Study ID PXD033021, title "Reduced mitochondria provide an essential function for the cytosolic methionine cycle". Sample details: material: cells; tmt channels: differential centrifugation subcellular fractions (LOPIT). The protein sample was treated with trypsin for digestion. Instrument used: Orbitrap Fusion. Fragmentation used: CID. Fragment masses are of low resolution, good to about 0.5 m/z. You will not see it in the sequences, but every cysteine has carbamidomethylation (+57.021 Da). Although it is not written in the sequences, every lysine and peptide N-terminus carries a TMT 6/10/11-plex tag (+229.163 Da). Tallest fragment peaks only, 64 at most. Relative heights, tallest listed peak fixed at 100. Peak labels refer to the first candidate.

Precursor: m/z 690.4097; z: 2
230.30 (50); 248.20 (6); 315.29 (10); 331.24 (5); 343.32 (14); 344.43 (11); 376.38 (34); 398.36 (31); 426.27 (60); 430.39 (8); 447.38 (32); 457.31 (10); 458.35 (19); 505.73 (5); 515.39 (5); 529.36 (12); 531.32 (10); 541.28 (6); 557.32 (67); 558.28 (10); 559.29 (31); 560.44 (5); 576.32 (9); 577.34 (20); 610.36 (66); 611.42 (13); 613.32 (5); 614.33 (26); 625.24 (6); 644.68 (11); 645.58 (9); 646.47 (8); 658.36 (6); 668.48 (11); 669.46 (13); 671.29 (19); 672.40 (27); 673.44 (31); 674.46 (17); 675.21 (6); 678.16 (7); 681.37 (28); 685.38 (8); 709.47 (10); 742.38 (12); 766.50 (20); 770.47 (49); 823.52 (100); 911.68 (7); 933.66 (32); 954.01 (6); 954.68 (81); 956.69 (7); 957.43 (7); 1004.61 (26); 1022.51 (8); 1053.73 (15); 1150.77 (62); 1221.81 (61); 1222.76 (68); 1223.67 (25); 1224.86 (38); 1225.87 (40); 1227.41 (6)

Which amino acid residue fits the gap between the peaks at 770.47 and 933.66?
Subtraction gives 163.19, which matches the residue mass of tyrosine (Y) (163.06).

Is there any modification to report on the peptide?
Modifications to report: none.

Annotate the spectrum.
376.38 y1 | 447.38 y2 | 610.36 y3 | 709.47 y4 | 766.50 y5 | 823.52 y6 | 954.68 y7 | 1053.73 y8 | 426.27 b2 | 557.32 b3 | 614.33 b4 | 671.29 b5 | 770.47 b6 | 933.66 b7 | 1004.61 b8 | 430.39 y2-NH3 | 398.36 a2 | 529.36 a3 | 681.37 parent-H2O 2+ | 558.28 b3 M+1 | 611.42 y3 M+1

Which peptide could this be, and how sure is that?
PVMGGVYAK - very high, 99%

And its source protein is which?
Glutaminase A (PAPYR_4130, A0ABQ8UPV1), residues 668 to 676.